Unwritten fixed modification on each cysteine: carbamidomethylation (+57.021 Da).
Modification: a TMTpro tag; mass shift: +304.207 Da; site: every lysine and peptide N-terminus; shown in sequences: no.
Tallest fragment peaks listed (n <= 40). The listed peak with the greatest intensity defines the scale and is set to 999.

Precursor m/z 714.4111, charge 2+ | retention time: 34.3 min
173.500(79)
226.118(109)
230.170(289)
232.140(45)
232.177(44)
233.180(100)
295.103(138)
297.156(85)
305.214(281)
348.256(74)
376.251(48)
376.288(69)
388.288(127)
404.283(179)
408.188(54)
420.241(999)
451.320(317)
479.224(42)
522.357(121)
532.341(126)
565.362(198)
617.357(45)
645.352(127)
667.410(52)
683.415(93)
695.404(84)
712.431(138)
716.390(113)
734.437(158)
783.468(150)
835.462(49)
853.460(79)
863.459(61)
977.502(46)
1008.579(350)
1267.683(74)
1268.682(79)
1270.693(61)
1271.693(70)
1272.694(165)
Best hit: DPQAFNK (0.99)
Formula: C52[13C]14H104N12[15N]4O18 | Theoretical neutral mass: 1426.8066 Da | Cleavages seen: 5 of 6 | Species: Rattus norvegicus
Peak annotations: 226.118 (int(PQ)), 297.156 (int(PQA)), 305.214 (whole tag), 420.241 (b1), 451.320 (y1), 565.362 (y2), 617.357 (a3), 645.352 (b3), 695.404 (y3-NH3), 712.431 (y3), 716.390 (b4), 783.468 (y4), 835.462 (a5), 863.459 (b5), 977.502 (b6), 1008.579 (y6)

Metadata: Organism of origin: Rattus norvegicus. Experimental condition: material: whole brain. The digest was prepared with trypsin. Spectra were recorded on Orbitrap Fusion using HCD fragmentation.